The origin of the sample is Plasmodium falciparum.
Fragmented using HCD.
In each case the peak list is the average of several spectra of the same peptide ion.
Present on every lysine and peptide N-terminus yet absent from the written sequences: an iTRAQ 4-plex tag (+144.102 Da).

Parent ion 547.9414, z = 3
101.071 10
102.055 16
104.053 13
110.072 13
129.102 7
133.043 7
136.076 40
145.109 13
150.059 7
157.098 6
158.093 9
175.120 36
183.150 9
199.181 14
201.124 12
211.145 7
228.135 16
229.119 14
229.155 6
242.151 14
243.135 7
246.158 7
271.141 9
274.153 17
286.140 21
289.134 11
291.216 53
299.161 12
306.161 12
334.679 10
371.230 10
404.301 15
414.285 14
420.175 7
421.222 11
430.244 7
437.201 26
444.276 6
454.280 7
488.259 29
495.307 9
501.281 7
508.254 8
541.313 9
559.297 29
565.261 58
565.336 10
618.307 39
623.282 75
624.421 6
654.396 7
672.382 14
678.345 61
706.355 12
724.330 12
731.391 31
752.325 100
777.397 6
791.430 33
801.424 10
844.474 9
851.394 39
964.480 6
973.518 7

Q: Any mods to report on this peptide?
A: The answer is no.

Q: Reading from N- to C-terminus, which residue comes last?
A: R (arginine).

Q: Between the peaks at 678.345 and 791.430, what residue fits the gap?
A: Gap of 113.085 observed, consistent with residue mass 113.084 for leucine or isoleucine (L/I).

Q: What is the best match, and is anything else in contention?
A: EFSDEVLLQMMR (high, 99%)

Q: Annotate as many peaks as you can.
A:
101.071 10 immonium Q
102.055 16 immonium E
104.053 13 immonium M
110.072 13 none
129.102 7 none
133.043 7 none
136.076 40 none
145.109 13 intact tag
150.059 7 none
157.098 6 none
158.093 9 y1-NH3
175.120 36 y1
183.150 9 none
199.181 14 none
201.124 12 EV-CO internal
211.145 7 none
228.135 16 none
229.119 14 EV internal
229.155 6 none
242.151 14 LQ internal
243.135 7 none
246.158 7 a1
271.141 9 none
274.153 17 b1
286.140 21 none
289.134 11 y2-NH3
291.216 53 none
299.161 12 none
306.161 12 y2
334.679 10 none
371.230 10 none
404.301 15 none
414.285 14 none
420.175 7 y3-NH3
421.222 11 b2
430.244 7 none
437.201 26 y3
444.276 6 none
454.280 7 none
488.259 29 none
495.307 9 none
501.281 7 none
508.254 8 b3
541.313 9 none
559.297 29 none
565.261 58 y4
565.336 10 none
618.307 39 none
623.282 75 b4
624.421 6 none
654.396 7 none
672.382 14 none
678.345 61 y5
706.355 12 none
724.330 12 a5
731.391 31 none
752.325 100 b5
777.397 6 none
791.430 33 y6
801.424 10 none
844.474 9 none
851.394 39 b6
964.480 6 b7
973.518 7 none

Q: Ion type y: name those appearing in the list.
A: y1, y2, y3, y4, y5 and y6.